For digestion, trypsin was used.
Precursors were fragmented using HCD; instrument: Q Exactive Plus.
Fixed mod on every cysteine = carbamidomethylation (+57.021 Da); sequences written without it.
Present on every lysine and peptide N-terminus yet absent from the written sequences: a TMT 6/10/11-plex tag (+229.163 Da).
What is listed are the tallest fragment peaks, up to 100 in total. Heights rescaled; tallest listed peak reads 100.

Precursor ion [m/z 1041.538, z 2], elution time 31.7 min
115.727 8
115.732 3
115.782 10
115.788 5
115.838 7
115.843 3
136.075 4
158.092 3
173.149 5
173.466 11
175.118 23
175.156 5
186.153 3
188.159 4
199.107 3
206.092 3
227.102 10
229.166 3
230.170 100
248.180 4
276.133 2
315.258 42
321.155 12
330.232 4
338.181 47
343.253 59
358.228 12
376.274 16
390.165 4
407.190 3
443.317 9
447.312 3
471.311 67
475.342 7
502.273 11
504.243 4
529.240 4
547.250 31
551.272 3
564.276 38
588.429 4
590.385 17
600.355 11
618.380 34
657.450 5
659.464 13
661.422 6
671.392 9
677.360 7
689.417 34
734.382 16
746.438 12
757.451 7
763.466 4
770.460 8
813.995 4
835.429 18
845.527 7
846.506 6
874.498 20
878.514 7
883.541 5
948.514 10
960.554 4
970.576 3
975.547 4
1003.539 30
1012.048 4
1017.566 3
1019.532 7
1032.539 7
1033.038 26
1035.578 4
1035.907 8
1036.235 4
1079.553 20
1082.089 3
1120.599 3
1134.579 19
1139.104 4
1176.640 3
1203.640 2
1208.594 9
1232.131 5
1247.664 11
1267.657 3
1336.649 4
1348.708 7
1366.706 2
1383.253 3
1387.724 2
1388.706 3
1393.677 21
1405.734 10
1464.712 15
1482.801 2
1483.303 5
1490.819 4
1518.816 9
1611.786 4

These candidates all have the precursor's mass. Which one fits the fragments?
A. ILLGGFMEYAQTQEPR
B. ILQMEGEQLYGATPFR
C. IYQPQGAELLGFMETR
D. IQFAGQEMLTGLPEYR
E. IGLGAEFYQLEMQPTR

Option D: IQFAGQEMLTGLPEYR.

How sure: 90%
Interpreted peaks:
y1+	175.118
y2+	338.181
y4+	564.276
y5+	677.360
y6+	734.382
y7+	835.429
y8+	948.514
y9+	1079.553
y10+	1208.594
y11+	1336.649
y12+	1393.677
y13+	1464.712
y14+	1611.786
b1+	343.253
b2+	471.311
b3+	618.380
b4+	689.417
b5+	746.438
b6+	874.498
b7+	1003.539
b8+	1134.579
b9+	1247.664
b10+	1348.708
b11+	1405.734
b12+	1518.816
y1-NH3+	158.092
y2-NH3+	321.155
y4-NH3+	547.250
b11-H2O+	1387.724
b11-NH3+	1388.706
a1+	315.258
a2+	443.317
a3+	590.385
a4+	661.422
a6+	846.506
a7+	975.547
a12+	1490.819
precursor-H2O++	1032.539
precursor-NH3++	1033.038
int. PE-CO	199.107
int. PE	227.102
int. QF	276.133
int. PEY	390.165
imm(Y)	136.075
intact tag	230.170
Probably co-isolated: QLEAVLSEGKIEYNEDADALVK, charge 3, m/z 1041.25; its peaks: y1+ 376.274, y2+ 475.342, y3+ 588.429, b3+ 600.355, y4+ 659.464, b4+ 671.392, b5+ 770.460, y6+ 845.527, b6+ 883.541, y7+ 960.554, b7+ 970.576, y9+ 1203.640, y10+ 1366.706